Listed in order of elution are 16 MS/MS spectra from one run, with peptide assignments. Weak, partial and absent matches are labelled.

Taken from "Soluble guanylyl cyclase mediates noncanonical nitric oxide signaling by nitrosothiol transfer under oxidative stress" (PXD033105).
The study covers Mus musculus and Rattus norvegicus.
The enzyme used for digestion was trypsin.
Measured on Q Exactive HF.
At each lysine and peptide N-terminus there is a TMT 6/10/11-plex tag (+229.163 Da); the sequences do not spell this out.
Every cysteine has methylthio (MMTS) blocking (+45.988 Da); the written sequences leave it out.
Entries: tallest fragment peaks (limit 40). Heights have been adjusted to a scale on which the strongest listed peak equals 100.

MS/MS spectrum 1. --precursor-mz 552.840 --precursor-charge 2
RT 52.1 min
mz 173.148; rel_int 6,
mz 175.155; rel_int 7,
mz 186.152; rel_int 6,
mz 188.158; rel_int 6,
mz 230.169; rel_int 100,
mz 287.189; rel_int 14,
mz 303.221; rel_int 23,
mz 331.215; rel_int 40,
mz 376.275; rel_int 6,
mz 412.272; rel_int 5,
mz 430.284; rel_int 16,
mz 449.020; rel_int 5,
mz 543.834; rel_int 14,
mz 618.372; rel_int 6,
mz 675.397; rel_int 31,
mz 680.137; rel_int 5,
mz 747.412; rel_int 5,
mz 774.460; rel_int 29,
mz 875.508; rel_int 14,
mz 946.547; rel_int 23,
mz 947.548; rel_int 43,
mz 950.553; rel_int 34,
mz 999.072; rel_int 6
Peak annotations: nothing assigned
Top hit: no peptide assigned

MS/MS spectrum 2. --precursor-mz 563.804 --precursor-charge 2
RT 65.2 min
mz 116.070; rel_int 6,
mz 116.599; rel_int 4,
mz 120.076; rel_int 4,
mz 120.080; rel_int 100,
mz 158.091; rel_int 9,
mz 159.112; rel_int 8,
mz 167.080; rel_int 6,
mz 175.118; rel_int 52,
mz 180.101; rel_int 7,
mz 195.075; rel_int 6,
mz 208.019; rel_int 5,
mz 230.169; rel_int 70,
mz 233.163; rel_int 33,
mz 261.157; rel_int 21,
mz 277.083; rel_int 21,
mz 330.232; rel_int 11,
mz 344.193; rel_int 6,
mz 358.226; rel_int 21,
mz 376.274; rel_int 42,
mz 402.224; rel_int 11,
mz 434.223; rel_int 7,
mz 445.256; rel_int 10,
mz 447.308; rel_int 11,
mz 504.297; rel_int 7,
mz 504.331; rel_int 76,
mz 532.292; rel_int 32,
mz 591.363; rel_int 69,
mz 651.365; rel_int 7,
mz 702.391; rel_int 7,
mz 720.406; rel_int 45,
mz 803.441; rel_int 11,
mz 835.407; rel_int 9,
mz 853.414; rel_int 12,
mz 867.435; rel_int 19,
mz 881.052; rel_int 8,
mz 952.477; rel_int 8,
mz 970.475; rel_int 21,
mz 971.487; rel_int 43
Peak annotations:
- y1 +R, 175.118
- b1 +Q, 358.226
- b2 +S, 445.256
- b3 +S, 532.292
- b6 +FSS, 853.414
- b7 +V, 952.477
- y1-NH3, 158.091
- y3-NH3, 344.193
- b6-H2O, 835.407
- a1, 330.232
- a3, 504.297
- Imm-F, 120.080
- tag ion, 230.169
Top hit: QSSFSSVR - about even

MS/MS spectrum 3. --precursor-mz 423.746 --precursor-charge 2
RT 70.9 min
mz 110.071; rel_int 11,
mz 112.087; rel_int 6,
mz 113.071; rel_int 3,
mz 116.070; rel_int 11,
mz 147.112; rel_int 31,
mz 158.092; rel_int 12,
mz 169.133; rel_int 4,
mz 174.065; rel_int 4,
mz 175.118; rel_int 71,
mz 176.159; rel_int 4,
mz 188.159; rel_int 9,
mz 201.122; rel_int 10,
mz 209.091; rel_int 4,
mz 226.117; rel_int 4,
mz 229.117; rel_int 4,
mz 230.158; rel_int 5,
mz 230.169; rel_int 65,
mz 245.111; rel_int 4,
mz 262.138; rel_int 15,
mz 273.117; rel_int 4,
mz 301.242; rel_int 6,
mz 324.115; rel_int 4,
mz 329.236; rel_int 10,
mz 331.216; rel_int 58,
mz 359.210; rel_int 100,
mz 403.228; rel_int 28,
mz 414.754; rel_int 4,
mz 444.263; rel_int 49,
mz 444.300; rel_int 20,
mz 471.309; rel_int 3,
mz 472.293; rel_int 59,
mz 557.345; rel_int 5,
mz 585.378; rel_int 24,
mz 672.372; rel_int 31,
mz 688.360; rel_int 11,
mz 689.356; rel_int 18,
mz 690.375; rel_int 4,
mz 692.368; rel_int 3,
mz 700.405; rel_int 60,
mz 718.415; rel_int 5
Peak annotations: nothing assigned
Top hit: unassigned

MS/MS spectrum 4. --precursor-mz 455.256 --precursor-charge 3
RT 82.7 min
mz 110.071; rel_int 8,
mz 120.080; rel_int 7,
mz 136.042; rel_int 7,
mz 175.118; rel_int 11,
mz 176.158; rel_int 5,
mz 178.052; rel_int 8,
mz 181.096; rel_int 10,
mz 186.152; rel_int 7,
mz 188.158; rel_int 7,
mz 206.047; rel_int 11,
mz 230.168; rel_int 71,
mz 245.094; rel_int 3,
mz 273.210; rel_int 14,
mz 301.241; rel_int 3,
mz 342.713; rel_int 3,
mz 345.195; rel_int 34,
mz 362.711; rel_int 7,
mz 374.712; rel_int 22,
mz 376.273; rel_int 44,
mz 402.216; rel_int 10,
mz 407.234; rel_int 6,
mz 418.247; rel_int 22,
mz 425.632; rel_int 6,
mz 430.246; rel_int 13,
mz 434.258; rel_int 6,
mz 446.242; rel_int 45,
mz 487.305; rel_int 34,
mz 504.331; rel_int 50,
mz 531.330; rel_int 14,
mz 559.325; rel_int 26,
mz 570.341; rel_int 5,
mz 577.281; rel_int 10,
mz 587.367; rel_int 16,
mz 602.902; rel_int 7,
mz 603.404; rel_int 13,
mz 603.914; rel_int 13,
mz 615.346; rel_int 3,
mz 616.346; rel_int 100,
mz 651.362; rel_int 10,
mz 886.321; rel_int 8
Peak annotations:
- y1 +K, 376.273
- y2 +Q, 504.331
- y3 +M(+15.99), 651.362
- y4++ +P, 374.712
- b1 +D, 345.195
- b2 +T, 446.242
- b3 +L, 559.325
- b4 +G, 616.346
- y2-NH3, 487.305
- y3-CH4SO, 587.367
- y4-CH4SO++, 342.713
- a2, 418.247
- a3, 531.330
- internal PM(+15.99), 245.094
- tag ion, 230.168
Top hit: DTLGPM(+15.99)QK - highly likely
Modified residues: oxidation on M6; Calculated mass: 1362.7583 Da; Residues whose order the peaks leave open: none

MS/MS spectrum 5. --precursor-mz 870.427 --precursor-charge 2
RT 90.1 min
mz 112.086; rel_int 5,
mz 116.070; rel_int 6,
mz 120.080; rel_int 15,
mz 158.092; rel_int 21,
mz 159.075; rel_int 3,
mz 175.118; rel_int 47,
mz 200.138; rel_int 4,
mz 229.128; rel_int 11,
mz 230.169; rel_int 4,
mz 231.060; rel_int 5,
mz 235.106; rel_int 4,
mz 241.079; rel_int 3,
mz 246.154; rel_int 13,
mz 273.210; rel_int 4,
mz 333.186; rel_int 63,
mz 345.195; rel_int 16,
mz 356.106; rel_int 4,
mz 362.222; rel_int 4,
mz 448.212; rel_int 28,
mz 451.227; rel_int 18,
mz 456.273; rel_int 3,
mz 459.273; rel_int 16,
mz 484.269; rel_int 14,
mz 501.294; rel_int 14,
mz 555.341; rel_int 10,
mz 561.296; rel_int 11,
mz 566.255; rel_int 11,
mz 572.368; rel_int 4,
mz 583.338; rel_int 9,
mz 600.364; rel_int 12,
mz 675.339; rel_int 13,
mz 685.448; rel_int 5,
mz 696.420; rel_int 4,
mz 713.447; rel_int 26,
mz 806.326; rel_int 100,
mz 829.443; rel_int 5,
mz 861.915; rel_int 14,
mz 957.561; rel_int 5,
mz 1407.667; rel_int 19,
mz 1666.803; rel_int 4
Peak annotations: nothing assigned
Top hit: no reliable match

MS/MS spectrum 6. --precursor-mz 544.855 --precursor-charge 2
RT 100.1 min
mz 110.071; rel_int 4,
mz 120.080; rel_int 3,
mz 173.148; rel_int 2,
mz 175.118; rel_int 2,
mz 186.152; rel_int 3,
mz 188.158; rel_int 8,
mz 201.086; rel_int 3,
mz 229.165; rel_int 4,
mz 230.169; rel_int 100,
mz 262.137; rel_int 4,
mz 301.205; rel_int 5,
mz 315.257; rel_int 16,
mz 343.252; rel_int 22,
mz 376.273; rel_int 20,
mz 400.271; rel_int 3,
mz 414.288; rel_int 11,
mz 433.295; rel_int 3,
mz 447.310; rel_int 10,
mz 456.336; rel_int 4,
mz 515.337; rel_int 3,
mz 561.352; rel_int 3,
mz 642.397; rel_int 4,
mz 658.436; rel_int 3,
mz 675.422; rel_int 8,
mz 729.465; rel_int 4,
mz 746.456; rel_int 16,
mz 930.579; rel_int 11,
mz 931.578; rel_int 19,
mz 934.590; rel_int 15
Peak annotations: nothing assigned
Top hit: not identified

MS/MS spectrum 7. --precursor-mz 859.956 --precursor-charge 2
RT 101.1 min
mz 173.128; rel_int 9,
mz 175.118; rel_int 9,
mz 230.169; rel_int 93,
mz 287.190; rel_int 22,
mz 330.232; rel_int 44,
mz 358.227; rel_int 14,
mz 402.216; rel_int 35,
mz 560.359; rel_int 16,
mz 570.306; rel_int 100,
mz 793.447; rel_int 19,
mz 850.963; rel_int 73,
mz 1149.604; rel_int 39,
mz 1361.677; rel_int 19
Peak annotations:
- y3 +PSK, 560.359
- y8, 1149.604
- y10 +PD, 1361.677
- b1 +G, 287.190
- b2 +A, 358.227
- b4 +PD, 570.306
- a2, 330.232
- tag ion, 230.169
Top hit: GAPDPTNYNPSK - highly likely
Modified residues: only the fixed ones; Calculated mass: 1717.9041 Da; From protein: DNA ligase 1 (Lig1, Q9JHY8); Residues whose order the peaks leave open: P3-D4, P5-N9, P10-K12

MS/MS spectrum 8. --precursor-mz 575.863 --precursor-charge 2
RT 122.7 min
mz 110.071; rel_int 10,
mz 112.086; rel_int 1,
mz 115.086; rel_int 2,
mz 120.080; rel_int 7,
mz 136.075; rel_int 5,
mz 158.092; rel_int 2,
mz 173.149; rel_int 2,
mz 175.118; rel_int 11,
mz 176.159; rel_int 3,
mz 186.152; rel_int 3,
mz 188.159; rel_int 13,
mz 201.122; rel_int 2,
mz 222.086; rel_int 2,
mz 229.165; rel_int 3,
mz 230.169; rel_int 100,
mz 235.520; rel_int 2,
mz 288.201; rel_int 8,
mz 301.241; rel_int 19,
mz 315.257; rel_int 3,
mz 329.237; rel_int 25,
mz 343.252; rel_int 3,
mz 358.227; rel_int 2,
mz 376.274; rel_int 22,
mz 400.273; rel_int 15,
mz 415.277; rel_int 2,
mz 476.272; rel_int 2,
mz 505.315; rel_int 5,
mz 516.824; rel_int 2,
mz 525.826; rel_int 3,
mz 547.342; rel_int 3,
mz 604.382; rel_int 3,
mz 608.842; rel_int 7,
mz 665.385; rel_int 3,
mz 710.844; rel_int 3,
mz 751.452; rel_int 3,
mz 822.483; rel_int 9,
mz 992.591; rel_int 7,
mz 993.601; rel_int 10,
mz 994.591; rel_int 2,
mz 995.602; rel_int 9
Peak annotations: nothing assigned
Top hit: unassigned

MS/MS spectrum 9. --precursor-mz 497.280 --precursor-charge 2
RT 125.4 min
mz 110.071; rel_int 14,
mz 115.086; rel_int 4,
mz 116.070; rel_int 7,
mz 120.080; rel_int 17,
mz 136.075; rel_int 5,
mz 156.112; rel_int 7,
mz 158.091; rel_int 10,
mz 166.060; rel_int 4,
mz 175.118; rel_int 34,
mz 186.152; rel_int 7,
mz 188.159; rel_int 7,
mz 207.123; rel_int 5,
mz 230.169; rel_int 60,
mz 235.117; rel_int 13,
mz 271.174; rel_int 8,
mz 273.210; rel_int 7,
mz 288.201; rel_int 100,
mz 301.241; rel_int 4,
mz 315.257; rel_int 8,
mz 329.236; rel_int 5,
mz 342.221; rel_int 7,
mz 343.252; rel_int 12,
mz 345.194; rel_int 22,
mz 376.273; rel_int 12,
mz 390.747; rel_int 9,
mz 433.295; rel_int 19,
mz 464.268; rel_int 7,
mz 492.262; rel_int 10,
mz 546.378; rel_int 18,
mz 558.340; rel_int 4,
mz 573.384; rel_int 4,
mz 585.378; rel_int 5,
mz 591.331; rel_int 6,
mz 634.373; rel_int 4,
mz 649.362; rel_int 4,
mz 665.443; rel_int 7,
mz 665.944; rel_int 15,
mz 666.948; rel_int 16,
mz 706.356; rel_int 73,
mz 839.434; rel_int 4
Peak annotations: nothing assigned
Top hit: no reliable match

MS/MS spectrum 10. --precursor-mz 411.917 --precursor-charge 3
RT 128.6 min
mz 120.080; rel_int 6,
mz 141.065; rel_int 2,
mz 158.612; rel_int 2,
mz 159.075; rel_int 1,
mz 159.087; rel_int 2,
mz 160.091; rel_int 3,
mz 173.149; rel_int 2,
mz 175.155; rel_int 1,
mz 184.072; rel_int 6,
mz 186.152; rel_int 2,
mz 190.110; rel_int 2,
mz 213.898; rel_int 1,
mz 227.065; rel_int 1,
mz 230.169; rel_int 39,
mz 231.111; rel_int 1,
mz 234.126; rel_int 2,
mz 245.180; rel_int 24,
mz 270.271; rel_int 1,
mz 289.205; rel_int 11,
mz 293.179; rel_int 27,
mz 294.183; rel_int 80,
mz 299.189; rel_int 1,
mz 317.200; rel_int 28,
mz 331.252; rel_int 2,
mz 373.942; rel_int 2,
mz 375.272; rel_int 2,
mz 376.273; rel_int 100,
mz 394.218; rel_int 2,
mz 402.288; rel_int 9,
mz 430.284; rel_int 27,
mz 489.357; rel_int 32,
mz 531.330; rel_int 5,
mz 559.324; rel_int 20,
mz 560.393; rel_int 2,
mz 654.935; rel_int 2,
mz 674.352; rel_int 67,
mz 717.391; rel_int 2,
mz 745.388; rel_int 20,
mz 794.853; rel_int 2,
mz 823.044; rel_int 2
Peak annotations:
- y1 +K, 376.273
- y2 +L, 489.357
- y2++, 245.180
- y3 +A, 560.393
- b1 +S, 317.200
- b2 +L, 430.284
- b3 +E, 559.324
- b4 +D, 674.352
- b5 +A, 745.388
- y5-NH3++, 394.218
- a1, 289.205
- a2, 402.288
- a3, 531.330
- a5, 717.391
- tag ion, 230.169
Top hit: SLEDALK - highly likely
Modified residues: only the fixed ones; Calculated mass: 1232.7382 Da; Residues whose order the peaks leave open: none

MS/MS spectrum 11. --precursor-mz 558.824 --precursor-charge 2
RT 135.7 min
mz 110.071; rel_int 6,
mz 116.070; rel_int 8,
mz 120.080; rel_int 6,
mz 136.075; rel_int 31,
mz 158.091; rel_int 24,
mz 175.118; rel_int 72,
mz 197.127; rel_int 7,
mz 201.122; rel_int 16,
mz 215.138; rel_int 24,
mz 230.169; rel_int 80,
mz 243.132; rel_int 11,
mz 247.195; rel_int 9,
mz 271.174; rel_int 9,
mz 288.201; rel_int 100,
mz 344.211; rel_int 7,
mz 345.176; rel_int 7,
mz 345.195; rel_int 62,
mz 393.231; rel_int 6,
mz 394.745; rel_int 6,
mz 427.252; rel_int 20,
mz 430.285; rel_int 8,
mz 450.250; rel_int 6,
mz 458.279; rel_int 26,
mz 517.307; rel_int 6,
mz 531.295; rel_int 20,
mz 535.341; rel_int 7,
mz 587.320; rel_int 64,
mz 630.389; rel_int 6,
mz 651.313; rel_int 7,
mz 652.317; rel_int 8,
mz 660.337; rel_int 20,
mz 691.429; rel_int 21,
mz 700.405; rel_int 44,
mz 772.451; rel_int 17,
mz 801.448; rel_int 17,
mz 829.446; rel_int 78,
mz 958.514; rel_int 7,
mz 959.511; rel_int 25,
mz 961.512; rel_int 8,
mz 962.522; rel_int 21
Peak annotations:
- y1 +R, 175.118
- y2 +I, 288.201
- y6, 772.451
- b1 +D, 345.195
- b2 +I, 458.279
- b3 +E, 587.320
- b5 +EI, 829.446
- y1-NH3, 158.091
- y2-NH3, 271.174
- a2, 430.285
- a5, 801.448
- internal IE-CO, 215.138
- internal IE, 243.132
- tag ion, 230.169
Top hit: DIEEIIR - about even

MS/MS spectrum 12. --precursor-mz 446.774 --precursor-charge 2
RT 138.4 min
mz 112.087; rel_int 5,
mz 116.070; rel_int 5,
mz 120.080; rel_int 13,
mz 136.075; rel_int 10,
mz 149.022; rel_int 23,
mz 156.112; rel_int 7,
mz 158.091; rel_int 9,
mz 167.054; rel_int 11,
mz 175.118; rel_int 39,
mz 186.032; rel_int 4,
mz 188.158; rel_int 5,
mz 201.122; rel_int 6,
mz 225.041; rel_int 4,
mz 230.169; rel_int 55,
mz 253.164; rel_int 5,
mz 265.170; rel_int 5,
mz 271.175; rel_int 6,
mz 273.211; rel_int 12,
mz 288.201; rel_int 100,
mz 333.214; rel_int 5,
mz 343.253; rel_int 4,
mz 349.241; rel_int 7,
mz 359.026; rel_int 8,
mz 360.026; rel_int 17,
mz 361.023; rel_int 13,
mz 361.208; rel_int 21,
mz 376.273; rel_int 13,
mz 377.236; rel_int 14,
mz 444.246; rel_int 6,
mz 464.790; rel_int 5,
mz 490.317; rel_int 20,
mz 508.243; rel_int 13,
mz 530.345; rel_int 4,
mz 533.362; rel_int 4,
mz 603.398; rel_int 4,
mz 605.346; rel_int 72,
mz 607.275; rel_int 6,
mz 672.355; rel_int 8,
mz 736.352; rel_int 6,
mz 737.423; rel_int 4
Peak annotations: nothing assigned
Top hit: no peptide assigned

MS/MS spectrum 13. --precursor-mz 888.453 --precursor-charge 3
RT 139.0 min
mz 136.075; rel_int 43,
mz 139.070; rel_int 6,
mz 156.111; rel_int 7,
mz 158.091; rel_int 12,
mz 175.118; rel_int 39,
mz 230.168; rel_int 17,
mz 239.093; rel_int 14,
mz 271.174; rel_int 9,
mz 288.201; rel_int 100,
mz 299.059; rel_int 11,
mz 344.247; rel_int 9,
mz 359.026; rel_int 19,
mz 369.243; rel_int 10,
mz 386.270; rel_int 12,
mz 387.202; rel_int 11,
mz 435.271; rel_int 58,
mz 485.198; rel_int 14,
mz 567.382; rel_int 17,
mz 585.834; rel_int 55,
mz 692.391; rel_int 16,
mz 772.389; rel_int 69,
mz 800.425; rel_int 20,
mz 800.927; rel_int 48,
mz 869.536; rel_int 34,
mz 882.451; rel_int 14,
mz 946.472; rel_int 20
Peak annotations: nothing assigned
Top hit: unassigned

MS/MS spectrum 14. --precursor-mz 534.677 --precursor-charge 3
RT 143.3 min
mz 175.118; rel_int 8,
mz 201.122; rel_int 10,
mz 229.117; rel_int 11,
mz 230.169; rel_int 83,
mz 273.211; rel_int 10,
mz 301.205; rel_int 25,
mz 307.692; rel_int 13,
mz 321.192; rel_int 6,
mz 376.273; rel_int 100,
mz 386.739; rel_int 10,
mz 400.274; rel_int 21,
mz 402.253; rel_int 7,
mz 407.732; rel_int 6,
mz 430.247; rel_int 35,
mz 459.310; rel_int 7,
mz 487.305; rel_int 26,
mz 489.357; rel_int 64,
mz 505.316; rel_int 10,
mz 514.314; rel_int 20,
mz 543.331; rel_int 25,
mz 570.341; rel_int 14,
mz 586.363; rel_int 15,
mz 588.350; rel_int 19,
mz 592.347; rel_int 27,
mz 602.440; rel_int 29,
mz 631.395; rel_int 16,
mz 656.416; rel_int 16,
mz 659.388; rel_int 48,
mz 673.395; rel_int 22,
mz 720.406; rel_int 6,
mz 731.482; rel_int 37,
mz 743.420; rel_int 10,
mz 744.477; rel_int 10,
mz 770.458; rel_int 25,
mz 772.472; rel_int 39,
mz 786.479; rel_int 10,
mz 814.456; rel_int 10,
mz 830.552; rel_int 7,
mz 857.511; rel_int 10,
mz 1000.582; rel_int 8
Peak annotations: nothing assigned
Top hit: no reliable match

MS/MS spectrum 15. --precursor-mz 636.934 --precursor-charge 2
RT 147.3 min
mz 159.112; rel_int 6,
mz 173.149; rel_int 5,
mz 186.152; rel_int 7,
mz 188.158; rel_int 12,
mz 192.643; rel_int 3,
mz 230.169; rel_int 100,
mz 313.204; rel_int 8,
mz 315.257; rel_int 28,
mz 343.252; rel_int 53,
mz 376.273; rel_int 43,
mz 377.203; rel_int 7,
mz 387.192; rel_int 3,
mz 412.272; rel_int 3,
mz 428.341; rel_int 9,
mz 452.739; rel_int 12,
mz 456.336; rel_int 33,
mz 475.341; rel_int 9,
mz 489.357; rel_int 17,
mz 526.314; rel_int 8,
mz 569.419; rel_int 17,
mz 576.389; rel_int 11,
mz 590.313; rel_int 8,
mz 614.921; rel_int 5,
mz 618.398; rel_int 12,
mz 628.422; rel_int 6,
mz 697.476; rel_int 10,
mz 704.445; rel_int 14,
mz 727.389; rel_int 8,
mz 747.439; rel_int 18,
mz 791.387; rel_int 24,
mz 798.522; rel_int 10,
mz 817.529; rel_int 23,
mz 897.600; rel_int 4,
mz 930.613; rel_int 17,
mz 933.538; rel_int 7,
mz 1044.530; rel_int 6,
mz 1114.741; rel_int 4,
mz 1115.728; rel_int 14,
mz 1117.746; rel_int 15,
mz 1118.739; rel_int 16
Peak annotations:
- y1 +K, 376.273
- y2 +V, 475.341
- y3 +T, 576.389
- y4 +Q, 704.445
- y5 +L, 817.529
- y6 +I, 930.613
- b1 +L, 343.252
- b2 +I, 456.336
- b3 +L, 569.419
- b4 +Q, 697.476
- b5 +T, 798.522
- b6 +V, 897.600
- a1, 315.257
- a2, 428.341
- precursor-NH3++, 628.422
- tag ion, 230.169
Top hit: LILQTVK - more likely than not; or LLLQTVK - less likely
Another precursor seems to contribute: M(+15.99)VNSNLASVEELK/3 at m/z 636.69, with y2 489.357, b3 590.313, y3 618.398, y4 747.439, b5 791.387, y6 933.538

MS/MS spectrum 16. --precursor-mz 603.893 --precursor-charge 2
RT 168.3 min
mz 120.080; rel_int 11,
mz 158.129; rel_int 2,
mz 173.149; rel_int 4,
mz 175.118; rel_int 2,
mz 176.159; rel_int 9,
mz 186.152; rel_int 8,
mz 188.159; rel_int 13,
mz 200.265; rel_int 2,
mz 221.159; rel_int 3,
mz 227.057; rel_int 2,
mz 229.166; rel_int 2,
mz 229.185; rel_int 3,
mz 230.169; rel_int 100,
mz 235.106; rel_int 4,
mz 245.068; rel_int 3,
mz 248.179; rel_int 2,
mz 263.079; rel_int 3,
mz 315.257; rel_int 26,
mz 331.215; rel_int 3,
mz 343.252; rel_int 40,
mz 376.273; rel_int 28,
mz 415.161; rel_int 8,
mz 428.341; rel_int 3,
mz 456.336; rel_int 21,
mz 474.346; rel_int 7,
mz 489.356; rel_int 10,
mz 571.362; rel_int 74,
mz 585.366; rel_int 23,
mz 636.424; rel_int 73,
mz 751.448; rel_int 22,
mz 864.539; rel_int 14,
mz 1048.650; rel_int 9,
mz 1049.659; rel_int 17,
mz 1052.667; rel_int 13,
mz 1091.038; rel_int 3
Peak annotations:
- y1 +R, 175.118
- y6, 751.448
- y7 +L, 864.539
- b1 +I, 343.252
- b2 +L, 456.336
- a1, 315.257
- a2, 428.341
- tag ion, 230.169
Top hit: ILVLHLNR - less likely